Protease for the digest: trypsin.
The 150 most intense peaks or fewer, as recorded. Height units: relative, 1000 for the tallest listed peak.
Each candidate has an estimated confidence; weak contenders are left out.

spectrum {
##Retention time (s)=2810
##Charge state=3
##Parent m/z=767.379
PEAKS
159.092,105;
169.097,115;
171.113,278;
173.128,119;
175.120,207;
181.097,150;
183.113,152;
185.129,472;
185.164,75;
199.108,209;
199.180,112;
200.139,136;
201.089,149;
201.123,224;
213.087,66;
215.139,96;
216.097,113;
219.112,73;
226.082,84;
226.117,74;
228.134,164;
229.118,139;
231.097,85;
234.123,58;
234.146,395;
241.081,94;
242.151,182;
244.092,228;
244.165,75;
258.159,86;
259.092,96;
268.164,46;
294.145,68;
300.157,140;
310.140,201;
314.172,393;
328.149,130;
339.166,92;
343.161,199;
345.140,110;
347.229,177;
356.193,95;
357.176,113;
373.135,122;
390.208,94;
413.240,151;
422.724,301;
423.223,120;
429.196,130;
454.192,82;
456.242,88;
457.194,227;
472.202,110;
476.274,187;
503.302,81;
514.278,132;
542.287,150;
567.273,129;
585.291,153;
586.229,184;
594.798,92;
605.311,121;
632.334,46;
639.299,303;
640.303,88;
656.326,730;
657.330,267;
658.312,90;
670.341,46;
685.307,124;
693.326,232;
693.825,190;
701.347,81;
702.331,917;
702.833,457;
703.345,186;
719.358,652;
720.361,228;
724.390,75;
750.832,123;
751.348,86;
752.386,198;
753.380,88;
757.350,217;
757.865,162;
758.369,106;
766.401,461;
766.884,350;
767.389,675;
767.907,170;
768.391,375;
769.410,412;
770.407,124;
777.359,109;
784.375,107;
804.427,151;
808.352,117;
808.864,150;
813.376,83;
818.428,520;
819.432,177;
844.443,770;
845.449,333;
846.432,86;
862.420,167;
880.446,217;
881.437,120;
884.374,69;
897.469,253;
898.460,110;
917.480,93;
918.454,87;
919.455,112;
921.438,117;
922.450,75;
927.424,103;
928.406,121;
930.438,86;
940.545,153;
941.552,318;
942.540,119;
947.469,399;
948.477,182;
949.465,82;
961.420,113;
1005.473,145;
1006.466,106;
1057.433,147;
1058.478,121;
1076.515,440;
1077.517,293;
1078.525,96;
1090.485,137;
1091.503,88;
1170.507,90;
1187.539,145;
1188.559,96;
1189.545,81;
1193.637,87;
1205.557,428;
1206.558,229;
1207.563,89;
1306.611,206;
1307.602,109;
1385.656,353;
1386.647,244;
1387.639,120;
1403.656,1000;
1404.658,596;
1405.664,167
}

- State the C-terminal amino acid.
  K = lysine.

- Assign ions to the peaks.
  234.146 [y_2 +SK] | 347.229 [y_3 +I] | 476.274 [y_4 +E] | 605.311 [y_5 +E] | 719.358 [y_6 +N] | 818.428 [y_7 +V] | 947.469 [y_8 +E] | 1076.515 [y_9 +E] | 1205.557 [y_10 +E] | 1306.611 [y_11 +T] | 1403.656 [y_12 +P] | 702.331 [y_12^2] | 185.129 [b_2 +IA] | 314.172 [b_3 +E] | 413.240 [b_4 +V] | 542.287 [b_5 +E] | 656.326 [b_6 +N] | 769.410 [b_7 +I] | 897.469 [b_8 +Q] | 701.347 [y_6-H2O] | 930.438 [y_8-NH3] | 1187.539 [y_10-H2O] | 1385.656 [y_12-H2O] | 693.326 [y_12-H2O^2] | 757.350 [y_13-H2O^2] | 639.299 [b_6-NH3] | 752.386 [b_7-NH3] | 880.446 [b_8-NH3] | 171.113 [PT-CO internal] | 173.128 [IS-CO internal] | 181.097 [PT-H2O internal] | 183.113 [IS-H2O internal] | 199.108 [PT internal] | 200.139 [NI-CO internal] | 201.089 [AE internal] | 201.123 [IS internal] | 213.087 [TE-H2O internal] | 216.097 [EN-CO internal] | 226.082 [EN-H2O internal] | 226.117 [QP internal] | 228.134 [NI internal] | 229.118 [EV internal] | 231.097 [TE internal] | 241.081 [EE-H2O internal] | 242.151 [IQ internal] | 244.092 [EN internal] | 259.092 [EE internal] | 300.157 [AEV internal] | 310.140 [PTE-H2O internal] | 328.149 [PTE internal] | 339.166 [ENI-H2O internal] | 343.161 [VEN internal] | 356.193 [NIQ internal] | 357.176 [ENI internal] | 373.135 [NEE internal] | 429.196 [AEVE internal] | 457.194 [PTEE internal] | 472.202 [EVEN internal] | 685.307 [PTEEEV internal] | 640.303 [b_6-NH3 M+1] | 657.330 [b_6 M+1] | 693.825 [y_12-H2O^2 M+1] | 702.833 [y_12^2 M+1] | 720.361 [y_6 M+1] | 819.432 [y_7 M+1] | 948.477 [y_8 M+1] | 1077.517 [y_9 M+1] | 1078.525 [y_9 M+2] | 1206.558 [y_10 M+1] | 1207.563 [y_10 M+2] | 1404.658 [y_12 M+1] | 1405.664 [y_12 M+2]

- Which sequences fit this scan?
  IAEVENIQPTEEEVNEEISK (firm, 99%)

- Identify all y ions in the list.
  y2, y3, y4, y5, y6, y7, y8, y9, y10, y11 and y12.